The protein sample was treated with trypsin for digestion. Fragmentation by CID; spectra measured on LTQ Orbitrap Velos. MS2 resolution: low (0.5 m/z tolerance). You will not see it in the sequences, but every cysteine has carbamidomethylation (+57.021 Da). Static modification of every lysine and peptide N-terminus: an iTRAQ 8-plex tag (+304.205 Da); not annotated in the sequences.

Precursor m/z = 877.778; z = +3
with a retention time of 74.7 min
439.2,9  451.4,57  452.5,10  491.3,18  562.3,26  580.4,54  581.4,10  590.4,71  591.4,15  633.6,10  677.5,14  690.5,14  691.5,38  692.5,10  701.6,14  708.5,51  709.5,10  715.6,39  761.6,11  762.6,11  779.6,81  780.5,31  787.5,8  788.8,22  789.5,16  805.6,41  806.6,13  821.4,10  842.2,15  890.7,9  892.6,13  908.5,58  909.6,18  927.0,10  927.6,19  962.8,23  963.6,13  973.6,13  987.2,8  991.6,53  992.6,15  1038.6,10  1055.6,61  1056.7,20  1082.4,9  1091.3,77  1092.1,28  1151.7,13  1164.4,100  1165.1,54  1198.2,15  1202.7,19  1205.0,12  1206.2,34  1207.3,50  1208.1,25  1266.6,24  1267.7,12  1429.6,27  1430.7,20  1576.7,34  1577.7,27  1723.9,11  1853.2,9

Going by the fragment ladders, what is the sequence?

Neutral mass 2630.312 Da (precursor m/z 877.778, 3+).

Reading from the C-terminal end, the y series starts at water plus a proton (19.018):
y1 451.4: +432.4 = K(+304.21)
y2 580.4: +129.0 = E
y3 708.5: +128.1 = Q
y4 779.6: +71.1 = A
y5 908.5: +128.9 = E
y6 1055.6: +147.1 = F
y7 1202.7: +147.1 = F
From the last y ion to the intact peptide (MH+): 1428.6 = an unresolved gap

With a proton (1.007) as the starting point, the b ladder from the N-terminus reads:
b 491.3: +490.3 = a gap that may be W, or A + D, or E + G, or S + V, after taking off the terminal +304.21 (this step gives no order)
b 590.4: +99.1 = V
b 677.5: +87.1 = S
b 805.6: +128.1 = Q
b 892.6: +87.0 = S
b 991.6: +99.0 = V
b 1151.7: +160.1 = C(+57.02)
b 1266.6: +114.9 = D
b 1429.6: +163.0 = Y
b 1576.7: +147.1 = F
b 1723.9: +147.2 = F

That gives (490.3 Da)VSQSVCDYFFEAQEK; these steps do not settle the rest.

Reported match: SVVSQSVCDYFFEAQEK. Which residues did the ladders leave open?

[iTRAQ8plex]-SV accounts for the 490.3 gap (calc. 490.306).
The whole peptide comes to 2630.315 Da, against 2630.312 measured.

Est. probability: 0.99
Fragment annotation: 451.4 is y1, 452.5 is y1+i, 491.3 is b2, 562.3 is y2-18 or a3, 580.4 is y2, 581.4 is y2+i, 590.4 is b3, 591.4 is b3+i, 677.5 is b4, 690.5 is y3-18, 691.5 is y3-17, 692.5 is y3-17+i, 708.5 is y3, 709.5 is y3+i, 715.6 is b10^2, 779.6 is y4, 780.5 is y4+i, 787.5 is b5-18, 788.8 is b11^2, 805.6 is b5, 806.6 is b5+i, 892.6 is b6, 908.5 is y5, 909.6 is y5+i, 927.0 is b13^2, 962.8 is b14^2, 973.6 is b7-18, 991.6 is b7, 992.6 is b7+i, 1038.6 is y6-17, 1055.6 is y6, 1056.7 is y6+i, 1091.3 is b16^2, 1151.7 is b8, 1202.7 is y7, 1266.6 is b9, 1267.7 is b9+i, 1429.6 is b10, 1430.7 is b10+i, 1576.7 is b11, 1577.7 is b11+i, 1723.9 is b12